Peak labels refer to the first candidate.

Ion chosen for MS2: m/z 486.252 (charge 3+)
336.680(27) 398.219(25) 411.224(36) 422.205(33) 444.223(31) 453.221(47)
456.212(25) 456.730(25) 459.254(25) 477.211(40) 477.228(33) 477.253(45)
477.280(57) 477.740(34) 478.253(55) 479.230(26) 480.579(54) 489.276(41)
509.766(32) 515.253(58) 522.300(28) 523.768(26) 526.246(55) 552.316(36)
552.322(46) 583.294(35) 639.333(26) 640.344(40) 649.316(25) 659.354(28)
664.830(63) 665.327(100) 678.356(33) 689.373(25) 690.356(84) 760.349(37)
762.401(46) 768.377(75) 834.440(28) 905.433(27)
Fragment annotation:
411.224 → y3
526.246 → y4
639.333 → y5
768.377 → y6
905.433 → y7
453.221 → y7++
509.766 → y8++
583.294 → y9++
664.830 → y10++
552.316 → b4
689.373 → b5
523.768 → b8++
444.223 → y7-H2O++
422.205 → b3-NH3
336.680 → b5-NH3++
515.253 → b8-NH3++
480.579 → precursor-NH3+++
398.219 → internal FLH
665.327 → y10++ M+1
Top hit: KYFLHEIDTYK - very high
PTMs: none
Elemental formula: C70H101N15O19
Calculated mass: 1455.7398 Da
Intensity explained: 50%
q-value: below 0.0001
Residues whose order the peaks leave open: T9-K11

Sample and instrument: The sample originates from Flavobacterium sp. F52. The sample: strain: DSM2064 (UW101); material: whole cells; medium: minimal A medium with xyloglucan. The digesting enzyme was trypsin. Acquisition instrument: Orbitrap Fusion.